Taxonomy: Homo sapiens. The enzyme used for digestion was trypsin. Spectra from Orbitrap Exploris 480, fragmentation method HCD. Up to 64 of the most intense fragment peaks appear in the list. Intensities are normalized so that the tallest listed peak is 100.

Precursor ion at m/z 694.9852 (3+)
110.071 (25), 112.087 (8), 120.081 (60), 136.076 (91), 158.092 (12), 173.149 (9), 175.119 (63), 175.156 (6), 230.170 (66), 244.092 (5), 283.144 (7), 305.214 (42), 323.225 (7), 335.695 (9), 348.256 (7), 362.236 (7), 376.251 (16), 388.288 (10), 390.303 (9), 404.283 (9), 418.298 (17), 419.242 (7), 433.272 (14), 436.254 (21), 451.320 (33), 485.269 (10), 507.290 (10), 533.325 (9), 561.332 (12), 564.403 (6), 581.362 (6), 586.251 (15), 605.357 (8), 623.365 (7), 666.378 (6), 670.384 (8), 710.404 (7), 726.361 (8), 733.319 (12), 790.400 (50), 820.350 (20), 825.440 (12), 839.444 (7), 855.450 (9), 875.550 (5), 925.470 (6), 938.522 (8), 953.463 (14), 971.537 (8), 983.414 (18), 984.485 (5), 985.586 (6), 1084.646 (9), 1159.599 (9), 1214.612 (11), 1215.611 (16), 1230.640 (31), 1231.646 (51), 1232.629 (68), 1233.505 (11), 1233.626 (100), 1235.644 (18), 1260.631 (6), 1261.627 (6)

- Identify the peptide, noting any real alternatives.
  (tmtpro)-GAQGGDYFYSFGGC(cam)HR
Estimated confidence: 0.99

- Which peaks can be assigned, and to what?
  - y_1, 175.119
- y_5, 586.251
- y_6, 733.319
- y_7, 820.350
- y_8, 983.414
- b_1, 362.236
- b_2, 433.272
- b_3, 561.332
- b_6, 790.400
- b_7, 953.463
- y_1-NH3, 158.092
- a_7, 925.470
- immonium H, 110.071
- immonium R-NH3, 112.087
- immonium F, 120.081
- immonium Y, 136.076
- cleaved tag, 305.214

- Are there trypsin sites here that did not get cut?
  None were missed.

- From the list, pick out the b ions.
  b1, b2, b3, b6 and b7.

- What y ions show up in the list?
  y1, y5, y6, y7 and y8.